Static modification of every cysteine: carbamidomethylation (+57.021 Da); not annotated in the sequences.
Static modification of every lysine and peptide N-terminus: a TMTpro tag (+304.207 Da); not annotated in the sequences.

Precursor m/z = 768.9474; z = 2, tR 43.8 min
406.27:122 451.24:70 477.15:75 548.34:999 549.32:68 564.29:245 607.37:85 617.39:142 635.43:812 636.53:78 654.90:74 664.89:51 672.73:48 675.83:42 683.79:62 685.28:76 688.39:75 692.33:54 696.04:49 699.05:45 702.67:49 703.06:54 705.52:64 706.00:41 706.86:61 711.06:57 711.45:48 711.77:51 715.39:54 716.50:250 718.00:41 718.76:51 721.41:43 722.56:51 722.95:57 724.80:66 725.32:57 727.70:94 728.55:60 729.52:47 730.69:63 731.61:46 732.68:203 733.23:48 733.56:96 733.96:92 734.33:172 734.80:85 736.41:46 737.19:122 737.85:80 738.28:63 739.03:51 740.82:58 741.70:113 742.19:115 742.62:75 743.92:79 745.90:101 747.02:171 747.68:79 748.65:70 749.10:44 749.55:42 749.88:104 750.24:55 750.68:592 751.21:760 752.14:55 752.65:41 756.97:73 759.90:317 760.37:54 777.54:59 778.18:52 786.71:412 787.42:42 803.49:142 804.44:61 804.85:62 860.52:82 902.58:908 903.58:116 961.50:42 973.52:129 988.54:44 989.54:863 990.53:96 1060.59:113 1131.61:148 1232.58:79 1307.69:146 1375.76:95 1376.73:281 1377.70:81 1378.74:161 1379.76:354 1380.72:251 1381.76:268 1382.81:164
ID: TASAPAGEPK 99%
Modifications: only the fixed ones
Formula: C55[13C]14H115N13[15N]4O21
Monoisotopic mass: 1535.8805 Da
Mass error: -0.1 ppm
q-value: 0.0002
From protein: Ribonuclease E (KY5_2715c, A0A291Q8D8)
Species: Streptomyces formicae
Order not fixed by the main ion series: P5-A6
Ions assigned:
m/z 406.27: b(1)
m/z 451.24: y(1)
m/z 548.34: y(2)
m/z 549.32: y(2) iso1
m/z 564.29: b(3)
m/z 607.37: a(4)
m/z 617.39: b(4)-H2O
m/z 635.43: b(4)
m/z 636.53: b(4) iso1
m/z 716.50: y(4)-H2O
m/z 734.33: y(4)
m/z 759.90: prec-H2O++
m/z 787.42: y(5)-H2O
m/z 803.49: b(6)
m/z 804.44: b(6) iso1
m/z 860.52: b(7)
m/z 902.58: y(6)
m/z 903.58: y(6) iso1
m/z 961.50: a(8)
m/z 973.52: y(7)
m/z 989.54: b(8)
m/z 990.53: b(8) iso1
m/z 1060.59: y(8)
m/z 1131.61: y(9)

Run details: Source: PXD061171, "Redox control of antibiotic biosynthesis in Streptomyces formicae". The sample derives from Streptomyces formicae. Sample conditions: material: whole-cell biomass; medium: SFM agar; time: 5 days growth. Digestion protease: trypsin. Mass spectrometer Orbitrap Eclipse, fragmentation CID. Low-resolution MS/MS; allow 0.5 m/z on fragment masses.